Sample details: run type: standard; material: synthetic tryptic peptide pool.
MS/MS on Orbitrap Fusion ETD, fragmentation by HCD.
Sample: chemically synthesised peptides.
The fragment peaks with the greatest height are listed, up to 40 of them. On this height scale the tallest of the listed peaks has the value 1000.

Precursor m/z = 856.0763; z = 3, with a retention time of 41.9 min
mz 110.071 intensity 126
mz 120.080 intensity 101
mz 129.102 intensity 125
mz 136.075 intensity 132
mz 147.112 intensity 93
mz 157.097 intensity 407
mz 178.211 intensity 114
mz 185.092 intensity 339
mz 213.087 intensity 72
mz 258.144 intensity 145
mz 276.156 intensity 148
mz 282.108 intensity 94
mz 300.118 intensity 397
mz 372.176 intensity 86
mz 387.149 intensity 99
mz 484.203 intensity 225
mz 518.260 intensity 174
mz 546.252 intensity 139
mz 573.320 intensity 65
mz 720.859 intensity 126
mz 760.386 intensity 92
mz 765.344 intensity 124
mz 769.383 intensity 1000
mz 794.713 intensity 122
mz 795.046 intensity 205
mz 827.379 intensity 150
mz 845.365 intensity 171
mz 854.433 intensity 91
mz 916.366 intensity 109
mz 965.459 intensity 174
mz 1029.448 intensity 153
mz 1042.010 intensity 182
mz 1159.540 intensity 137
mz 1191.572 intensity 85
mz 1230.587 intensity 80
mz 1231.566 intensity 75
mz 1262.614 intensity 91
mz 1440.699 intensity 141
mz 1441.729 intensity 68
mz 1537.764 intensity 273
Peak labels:
147.11: y1 +K
276.16: y2 +E
765.34: y6
965.46: y8 +SL
1159.54: y10 +GH
1230.59: y11 +A
1440.70: y13 +PL
720.86: y13++
1537.76: y14 +P
769.38: y14++
854.43: y16++ +GL
1042.01: y19++ +PDY
1191.57: y22++ +PSD
794.71: y22+++
185.09: b2 +PS
484.20: b5 +PSD
916.37: b9
1029.45: b10 +L
129.10: y1-H2O
258.14: y2-H2O
760.39: y14-H2O++
157.10: a2
213.09: internal DP
282.11: internal PSD-H2O
300.12: internal PSD
387.15: internal SPSD
546.25: internal PDYGL
573.32: internal PPLAGH
110.07: immonium H
136.08: immonium Y
795.05: y22+++ isotope
Proposed peptide: PSPSDPDYGLPPLAGHSLSWTDEK
Assignment confidence: very high, 99%
Chemical formula: C115H168N28O39
Share of listed intensity explained: 85%
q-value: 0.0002
Neutral mass: 2565.207 Da